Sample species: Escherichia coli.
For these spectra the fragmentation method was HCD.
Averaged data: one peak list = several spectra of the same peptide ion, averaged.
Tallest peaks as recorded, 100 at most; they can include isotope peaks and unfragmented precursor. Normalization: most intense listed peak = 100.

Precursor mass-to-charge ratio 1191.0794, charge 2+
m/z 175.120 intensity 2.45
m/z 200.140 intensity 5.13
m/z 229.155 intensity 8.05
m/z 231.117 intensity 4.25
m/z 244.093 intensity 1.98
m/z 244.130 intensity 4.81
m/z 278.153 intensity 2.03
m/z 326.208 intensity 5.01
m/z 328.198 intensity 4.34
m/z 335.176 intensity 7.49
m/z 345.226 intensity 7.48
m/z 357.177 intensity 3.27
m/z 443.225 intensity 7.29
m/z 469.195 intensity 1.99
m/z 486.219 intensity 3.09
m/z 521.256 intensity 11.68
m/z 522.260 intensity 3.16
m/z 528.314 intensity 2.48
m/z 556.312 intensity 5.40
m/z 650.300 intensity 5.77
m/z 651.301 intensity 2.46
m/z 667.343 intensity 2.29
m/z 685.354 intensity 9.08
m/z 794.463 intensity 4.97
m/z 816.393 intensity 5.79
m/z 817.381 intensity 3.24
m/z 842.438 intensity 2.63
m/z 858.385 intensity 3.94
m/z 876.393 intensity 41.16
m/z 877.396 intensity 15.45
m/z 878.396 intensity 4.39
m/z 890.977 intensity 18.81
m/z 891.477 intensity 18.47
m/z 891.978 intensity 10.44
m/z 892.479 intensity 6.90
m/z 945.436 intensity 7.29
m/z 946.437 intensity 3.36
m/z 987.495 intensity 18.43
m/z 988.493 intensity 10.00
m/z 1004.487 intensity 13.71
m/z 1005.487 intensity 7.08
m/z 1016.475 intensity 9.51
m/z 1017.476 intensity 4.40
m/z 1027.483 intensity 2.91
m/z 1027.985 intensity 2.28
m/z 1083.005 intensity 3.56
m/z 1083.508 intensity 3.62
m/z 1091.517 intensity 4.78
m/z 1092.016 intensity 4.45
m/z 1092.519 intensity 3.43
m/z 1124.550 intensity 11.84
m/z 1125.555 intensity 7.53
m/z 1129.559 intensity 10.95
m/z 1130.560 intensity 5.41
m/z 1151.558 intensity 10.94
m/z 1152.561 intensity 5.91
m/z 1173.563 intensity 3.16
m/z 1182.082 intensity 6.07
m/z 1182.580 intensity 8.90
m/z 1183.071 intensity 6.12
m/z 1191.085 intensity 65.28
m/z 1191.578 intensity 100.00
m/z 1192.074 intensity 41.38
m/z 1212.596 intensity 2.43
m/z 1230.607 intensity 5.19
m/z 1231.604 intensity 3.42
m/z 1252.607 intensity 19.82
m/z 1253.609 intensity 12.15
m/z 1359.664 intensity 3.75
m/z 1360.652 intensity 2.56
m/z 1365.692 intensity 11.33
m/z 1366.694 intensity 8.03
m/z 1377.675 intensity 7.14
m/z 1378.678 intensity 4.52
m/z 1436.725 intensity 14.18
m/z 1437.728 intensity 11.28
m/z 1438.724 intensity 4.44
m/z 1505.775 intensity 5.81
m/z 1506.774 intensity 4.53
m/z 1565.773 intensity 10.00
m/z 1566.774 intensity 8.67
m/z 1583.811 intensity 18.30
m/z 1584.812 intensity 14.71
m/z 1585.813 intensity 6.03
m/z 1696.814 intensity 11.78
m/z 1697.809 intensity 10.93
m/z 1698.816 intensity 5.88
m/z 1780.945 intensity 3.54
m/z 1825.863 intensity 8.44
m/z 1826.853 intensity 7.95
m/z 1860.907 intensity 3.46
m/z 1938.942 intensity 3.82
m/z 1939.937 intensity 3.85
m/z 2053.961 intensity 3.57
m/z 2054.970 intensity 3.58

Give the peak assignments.
278.15,y2
335.18,y3
521.26,y4
650.30,y5
876.39,y7
1004.49,y8
1151.56,y9
1252.61,y10
1365.69,y11
1436.73,y12
1565.77,y13
1696.81,y14
1825.86,y15
1938.94,y16
2053.96,y17
1027.48,y17++
1091.52,y18++
200.14,b2
328.20,b3
443.23,b4
556.31,b5
685.35,b6
816.39,b7
945.44,b8
1016.48,b9
1129.56,b10
1230.61,b11
1377.68,b12
1505.78,b13
1860.91,b16
858.39,y7-H2O
1083.01,y18-NH3++
667.34,b6-H2O
1212.60,b11-H2O
1359.66,b12-H2O
528.31,a5
988.49,a9
1182.08,parent-H2O++
1191.09,parent++
244.09,internal QD
357.18,internal QDL
486.22,internal QDLE
522.26,y4 iso1
651.30,y5 iso1
877.40,y7 iso1
878.40,y7 iso2
946.44,b8 iso1
1005.49,y8 iso1
1017.48,b9 iso1
1027.99,y17++ iso1
1083.51,y18-NH3++ iso1
1092.02,y18++ iso1
1092.52,y18++ iso2
1130.56,b10 iso1
1152.56,y9 iso1
1182.58,parent-H2O++ iso1
1183.07,parent-H2O++ iso2
1191.58,parent++ iso1
1192.07,parent++ iso2
1231.60,b11 iso1
1253.61,y10 iso1
1360.65,b12-H2O iso1
1366.69,y11 iso1
1378.68,b12 iso1
1437.73,y12 iso1
1438.72,y12 iso2
1506.77,b13 iso1
1566.77,y13 iso1
1697.81,y14 iso1
1698.82,y14 iso2
1826.85,y15 iso1
1939.94,y16 iso1
2054.97,y17 iso1

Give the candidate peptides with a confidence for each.
AKQDLEMEALTFKPEEWGMK
Certainty: confident

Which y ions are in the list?
y2, y3, y4, y5, y7, y8, y9, y10, y11, y12, y13, y14, y15, y16, y17 and y18.

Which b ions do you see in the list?
b2, b3, b4, b5, b6, b7, b8, b9, b10, b11, b12, b13 and b16.

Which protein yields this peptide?
NADH-quinone oxidoreductase subunit C/D (nuoC, P33599), residues 184 to 203.

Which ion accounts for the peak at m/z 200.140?
For m/z 200.140, the assignment is b2: the first 2 residues (AK), charge 1+.